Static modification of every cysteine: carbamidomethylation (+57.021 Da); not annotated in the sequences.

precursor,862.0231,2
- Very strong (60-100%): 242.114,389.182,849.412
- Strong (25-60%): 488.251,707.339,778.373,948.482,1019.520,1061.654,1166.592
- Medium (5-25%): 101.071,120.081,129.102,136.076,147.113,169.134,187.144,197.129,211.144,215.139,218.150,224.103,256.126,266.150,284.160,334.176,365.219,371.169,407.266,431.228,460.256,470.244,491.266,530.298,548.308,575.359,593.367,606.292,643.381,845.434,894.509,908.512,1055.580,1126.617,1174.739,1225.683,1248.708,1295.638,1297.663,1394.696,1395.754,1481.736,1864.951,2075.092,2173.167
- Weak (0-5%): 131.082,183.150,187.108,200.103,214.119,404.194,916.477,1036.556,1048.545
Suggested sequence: TLSFVIPIVQVLLDR[+10.0083] (possible, 40%)
Precursor neutral mass: 1722.032 Da
Annotation: b2+ = 215.139, b5+ = 548.308, b2-H2O+ = 197.129, b3-H2O+ = 284.160, b4-H2O+ = 431.228, b5-H2O+ = 530.298, b6-H2O+ = 643.381, a2+ = 187.144, Q immonium = 101.071, F immonium = 120.081

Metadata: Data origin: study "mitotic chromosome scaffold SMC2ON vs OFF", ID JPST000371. The specimen is from Gallus gallus. Experimental condition: material: mitotic chromosome scaffold; silac mix: SMC2 on versus SMC2 off. The protease here was trypsin. Which instrument? LTQ Orbitrap Velos.